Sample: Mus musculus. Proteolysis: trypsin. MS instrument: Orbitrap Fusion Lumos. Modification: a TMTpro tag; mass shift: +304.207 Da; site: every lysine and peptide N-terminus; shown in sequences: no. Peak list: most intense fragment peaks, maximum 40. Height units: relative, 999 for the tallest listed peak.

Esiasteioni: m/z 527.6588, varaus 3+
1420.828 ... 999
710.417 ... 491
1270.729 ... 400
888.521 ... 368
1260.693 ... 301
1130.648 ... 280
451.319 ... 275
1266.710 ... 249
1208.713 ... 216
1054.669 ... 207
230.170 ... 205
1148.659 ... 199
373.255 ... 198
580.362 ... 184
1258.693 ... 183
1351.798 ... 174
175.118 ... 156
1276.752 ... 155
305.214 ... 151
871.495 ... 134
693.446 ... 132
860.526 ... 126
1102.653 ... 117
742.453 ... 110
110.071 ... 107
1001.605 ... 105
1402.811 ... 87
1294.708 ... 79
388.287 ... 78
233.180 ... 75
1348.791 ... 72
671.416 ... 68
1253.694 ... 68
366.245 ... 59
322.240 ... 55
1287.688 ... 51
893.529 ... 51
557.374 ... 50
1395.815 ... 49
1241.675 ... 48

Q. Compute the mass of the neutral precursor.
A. 1579.955 Da, obtained as 3 × (m/z − 1.00728).

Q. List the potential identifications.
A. {"RINAEIEK": "very high, 99%"}

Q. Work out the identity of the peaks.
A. 305.214 is cleaved tag; 451.319 is y1; 557.374 is b2-NH3; 580.362 is y2; 671.416 is b3-NH3; 693.446 is y3; 742.453 is b4-NH3; 860.526 is a5; 871.495 is b5-NH3; 888.521 is b5; 893.529 is y5; 1001.605 is b6; 1102.653 is a7; 1130.648 is b7

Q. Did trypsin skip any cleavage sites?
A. 1, after R1.

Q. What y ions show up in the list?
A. y1, y2, y3 and y5.

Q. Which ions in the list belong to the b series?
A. b5, b6 and b7.

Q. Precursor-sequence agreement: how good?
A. The m/z calculates to 527.6587, so the error is +0.2 ppm.